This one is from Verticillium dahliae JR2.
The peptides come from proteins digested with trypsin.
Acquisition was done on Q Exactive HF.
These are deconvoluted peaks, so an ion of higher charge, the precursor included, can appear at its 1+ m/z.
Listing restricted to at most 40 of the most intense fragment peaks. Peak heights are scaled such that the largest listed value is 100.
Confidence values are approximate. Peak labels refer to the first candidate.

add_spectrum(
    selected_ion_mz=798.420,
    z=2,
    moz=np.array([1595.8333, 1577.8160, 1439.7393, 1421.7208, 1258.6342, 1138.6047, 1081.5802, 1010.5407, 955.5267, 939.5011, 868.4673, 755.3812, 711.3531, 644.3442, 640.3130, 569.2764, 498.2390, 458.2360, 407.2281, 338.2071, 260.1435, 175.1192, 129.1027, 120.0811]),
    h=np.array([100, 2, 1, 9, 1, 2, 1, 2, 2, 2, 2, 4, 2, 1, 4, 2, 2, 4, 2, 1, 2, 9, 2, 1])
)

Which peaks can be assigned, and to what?
175.1192  y1+
458.2360  y4+
1258.6342  y12+
338.2071  b3+
498.2390  b4+
569.2764  b5+
640.3130  b6+
711.3531  b7+
1138.6047  b11+
1421.7208  b14+
755.3812  y7-NH3+
868.4673  y8-NH3+
939.5011  y9-NH3+
1010.5407  y10-NH3+
1081.5802  y11-NH3+
1595.8333  prec+

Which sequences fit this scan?
(pyro)-QLLC(cam)AAAIGTRPADR
Reliability: 99%

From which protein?
Inosine-5'-monophosphate dehydrogenase (BJF96_g4353, A0A444S9X2), residues 255 to 269.

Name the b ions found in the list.
b3, b4, b5, b6, b7, b11 and b14.

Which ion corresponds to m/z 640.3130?
What appears at m/z 640.3130 is b6+, namely the first 6 residues (QLLCAA), charge 1+.

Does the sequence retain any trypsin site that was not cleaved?
No.